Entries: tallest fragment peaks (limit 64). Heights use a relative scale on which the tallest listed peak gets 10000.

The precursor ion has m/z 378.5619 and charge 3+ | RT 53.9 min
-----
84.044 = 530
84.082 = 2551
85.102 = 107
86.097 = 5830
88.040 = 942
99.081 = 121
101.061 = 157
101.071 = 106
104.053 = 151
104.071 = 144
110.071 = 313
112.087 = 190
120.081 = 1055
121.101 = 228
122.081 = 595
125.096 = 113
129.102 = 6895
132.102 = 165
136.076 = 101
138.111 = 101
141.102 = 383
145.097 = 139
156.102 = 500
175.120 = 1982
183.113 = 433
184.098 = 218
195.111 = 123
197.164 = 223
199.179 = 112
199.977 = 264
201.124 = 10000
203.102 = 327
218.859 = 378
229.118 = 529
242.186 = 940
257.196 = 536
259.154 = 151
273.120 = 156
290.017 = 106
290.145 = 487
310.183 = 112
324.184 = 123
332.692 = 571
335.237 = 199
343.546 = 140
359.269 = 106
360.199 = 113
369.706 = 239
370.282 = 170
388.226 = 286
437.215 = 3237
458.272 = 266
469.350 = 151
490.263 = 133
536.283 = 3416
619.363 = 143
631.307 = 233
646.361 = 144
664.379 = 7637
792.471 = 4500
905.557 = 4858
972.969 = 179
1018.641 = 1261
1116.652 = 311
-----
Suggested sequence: DIIKKVFDR - 99%
PTMs: none | Calculated monoisotopic mass: 1132.6604 Da | Mass error: +3.0 ppm | Explained intensity: 77% | Backbone bonds with an ion: 8 of 8 | Protein: Phospholipid-transporting ATPase IF (ATP11B, Q9Y2G3) | Location: 1087-1095 | Species: Homo sapiens | Measured neutral mass: 1132.664 Da | Order not fixed by the main ion series: none
Labelled peaks:
-----
84.044 = 530 unassigned
84.082 = 2551 imm(K-NH3)
85.102 = 107 unassigned
86.097 = 5830 imm(L/I)
88.040 = 942 a1
99.081 = 121 unassigned
101.061 = 157 unassigned
101.071 = 106 unassigned
104.053 = 151 unassigned
104.071 = 144 unassigned
110.071 = 313 unassigned
112.087 = 190 imm(R-NH3)
120.081 = 1055 imm(F)
121.101 = 228 unassigned
122.081 = 595 unassigned
125.096 = 113 unassigned
129.102 = 6895 unassigned
132.102 = 165 unassigned
136.076 = 101 unassigned
138.111 = 101 unassigned
141.102 = 383 unassigned
145.097 = 139 unassigned
156.102 = 500 unassigned
175.120 = 1982 y1
183.113 = 433 unassigned
184.098 = 218 unassigned
195.111 = 123 unassigned
197.164 = 223 unassigned
199.179 = 112 unassigned
199.977 = 264 unassigned
201.124 = 10000 a2
203.102 = 327 unassigned
218.859 = 378 unassigned
229.118 = 529 b2
242.186 = 940 int. IK
257.196 = 536 int. KK
259.154 = 151 unassigned
273.120 = 156 y2-NH3
290.017 = 106 unassigned
290.145 = 487 y2
310.183 = 112 unassigned
324.184 = 123 unassigned
332.692 = 571 y5++
335.237 = 199 unassigned
343.546 = 140 unassigned
359.269 = 106 unassigned
360.199 = 113 unassigned
369.706 = 239 unassigned
370.282 = 170 int. IKK
388.226 = 286 y6-NH3++
437.215 = 3237 y3
458.272 = 266 unassigned
469.350 = 151 int. IKKV
490.263 = 133 int. KVFD
536.283 = 3416 y4
619.363 = 143 unassigned
631.307 = 233 unassigned
646.361 = 144 y5-H2O
664.379 = 7637 y5
792.471 = 4500 y6
905.557 = 4858 y7
972.969 = 179 unassigned
1018.641 = 1261 y8
1116.652 = 311 unassigned
-----

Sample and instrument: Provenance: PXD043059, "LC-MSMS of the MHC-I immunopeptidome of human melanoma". The sample was sourced from Homo sapiens. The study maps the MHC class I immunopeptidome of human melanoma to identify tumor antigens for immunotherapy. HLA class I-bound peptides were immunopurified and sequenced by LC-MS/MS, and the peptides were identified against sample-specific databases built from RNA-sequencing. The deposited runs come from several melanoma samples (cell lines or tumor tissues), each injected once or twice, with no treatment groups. Sample conditions: extract: MHC class I immunoprecipitated peptides. Sample preparation did not include digestion with a protease. The experiment used orbitrap as its mass spectrometer.